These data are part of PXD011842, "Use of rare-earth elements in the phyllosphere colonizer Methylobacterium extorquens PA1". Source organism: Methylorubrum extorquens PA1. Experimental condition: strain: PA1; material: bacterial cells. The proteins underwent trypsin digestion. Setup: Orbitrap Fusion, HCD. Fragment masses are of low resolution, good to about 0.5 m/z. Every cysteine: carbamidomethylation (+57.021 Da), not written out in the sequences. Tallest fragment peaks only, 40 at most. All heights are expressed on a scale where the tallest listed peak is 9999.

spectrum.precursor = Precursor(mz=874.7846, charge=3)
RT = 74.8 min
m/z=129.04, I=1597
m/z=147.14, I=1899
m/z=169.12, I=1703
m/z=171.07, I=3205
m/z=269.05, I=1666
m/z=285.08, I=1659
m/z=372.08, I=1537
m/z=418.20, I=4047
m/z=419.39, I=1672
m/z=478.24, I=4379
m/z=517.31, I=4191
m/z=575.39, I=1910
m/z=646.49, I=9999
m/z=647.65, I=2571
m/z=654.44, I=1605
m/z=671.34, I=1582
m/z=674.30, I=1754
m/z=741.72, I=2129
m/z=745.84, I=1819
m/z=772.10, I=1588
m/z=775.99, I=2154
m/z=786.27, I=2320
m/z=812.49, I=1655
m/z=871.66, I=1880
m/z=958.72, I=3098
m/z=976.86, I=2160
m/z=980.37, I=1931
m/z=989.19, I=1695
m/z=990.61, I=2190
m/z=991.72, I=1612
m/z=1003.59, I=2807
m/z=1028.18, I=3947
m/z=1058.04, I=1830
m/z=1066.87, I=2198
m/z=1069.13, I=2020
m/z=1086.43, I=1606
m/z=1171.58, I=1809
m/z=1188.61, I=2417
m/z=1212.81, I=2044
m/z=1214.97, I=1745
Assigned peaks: 147.14 -> y1 +K, 418.20 -> y4 +TGI, 517.31 -> y5 +V, 871.66 -> y8 +QIL, 958.72 -> y9 +S, 1188.61 -> y11 +TE, 989.19 -> y18++, 478.24 -> b4, 575.39 -> b5 +P, 646.49 -> b6 +A, 1003.59 -> b9 +PPY, 674.30 -> b12++ +TDQ, 812.49 -> a8, 647.65 -> b6 isotope
Best candidate: (+27.99)-AIHQPAPPYTDQSTESQILVTGIK
Chance of being right: 0.70
Neutral mass: 2621.332 Da